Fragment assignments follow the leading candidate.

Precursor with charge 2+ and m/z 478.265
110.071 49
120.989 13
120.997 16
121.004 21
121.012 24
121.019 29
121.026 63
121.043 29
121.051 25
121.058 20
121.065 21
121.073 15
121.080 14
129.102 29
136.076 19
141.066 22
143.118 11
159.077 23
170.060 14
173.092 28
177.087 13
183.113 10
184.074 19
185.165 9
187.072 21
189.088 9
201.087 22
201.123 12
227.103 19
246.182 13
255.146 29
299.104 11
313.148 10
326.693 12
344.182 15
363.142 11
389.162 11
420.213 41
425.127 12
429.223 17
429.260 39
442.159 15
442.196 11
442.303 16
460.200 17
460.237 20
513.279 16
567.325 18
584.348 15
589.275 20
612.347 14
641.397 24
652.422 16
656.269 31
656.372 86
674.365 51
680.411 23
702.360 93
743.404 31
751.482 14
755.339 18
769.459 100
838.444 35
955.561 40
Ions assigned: 344.182 y3, 656.372 y6, 769.459 y7, 187.072 b2, 513.279 b5, 612.347 b6, 838.444 b8, 159.077 a2, 584.348 a6
Peptide candidates:
* GEIGRVPEV: 0.99
Modified residues: none | Share of listed intensity explained: 21% | Cleavages seen: 5 of 8 | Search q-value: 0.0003 | Source protein: Paralemmin-3 (PALM3, A6NDB9) | Position in protein: 290-298 | Organism: Homo sapiens | Precursor neutral mass: 954.515 Da | Order not fixed by the main ion series: G1-E2, G4-R5, P7-E8

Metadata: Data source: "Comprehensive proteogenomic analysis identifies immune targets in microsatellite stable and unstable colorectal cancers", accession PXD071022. The sample is from Homo sapiens. Sample details: material: primary tumor tissue (large intestine); clinical group: mucinous adenocarcinoma; extract: HLA class I peptides (W6/32 immunoprecipitation). There was no protease digestion in this experiment. Data were collected on Orbitrap Ascend.